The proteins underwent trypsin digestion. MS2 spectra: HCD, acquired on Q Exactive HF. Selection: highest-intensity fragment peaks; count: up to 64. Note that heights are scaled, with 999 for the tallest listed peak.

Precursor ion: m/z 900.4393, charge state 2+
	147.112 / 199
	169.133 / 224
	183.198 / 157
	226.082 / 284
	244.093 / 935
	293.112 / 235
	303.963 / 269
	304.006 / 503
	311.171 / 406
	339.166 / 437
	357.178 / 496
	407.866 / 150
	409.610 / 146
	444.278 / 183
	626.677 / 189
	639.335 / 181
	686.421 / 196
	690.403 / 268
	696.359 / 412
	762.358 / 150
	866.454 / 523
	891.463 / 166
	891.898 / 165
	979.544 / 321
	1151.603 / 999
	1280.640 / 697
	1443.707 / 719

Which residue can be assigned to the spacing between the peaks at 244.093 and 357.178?
Gap of 113.085 observed, consistent with residue mass 113.084 for leucine or isoleucine (L/I).

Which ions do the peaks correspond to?
147.112 (y1); 226.082 (b2-H2O); 244.093 (b2); 293.112 (internal YE); 339.166 (b3-H2O); 357.178 (b3); 639.335 (y5); 696.359 (y6); 866.454 (y8); 979.544 (y9); 1151.603 (y11); 1280.640 (y12); 1443.707 (y13)

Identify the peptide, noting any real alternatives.
ENIYEGDLGLGSYELK 99%

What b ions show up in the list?
b2 and b3.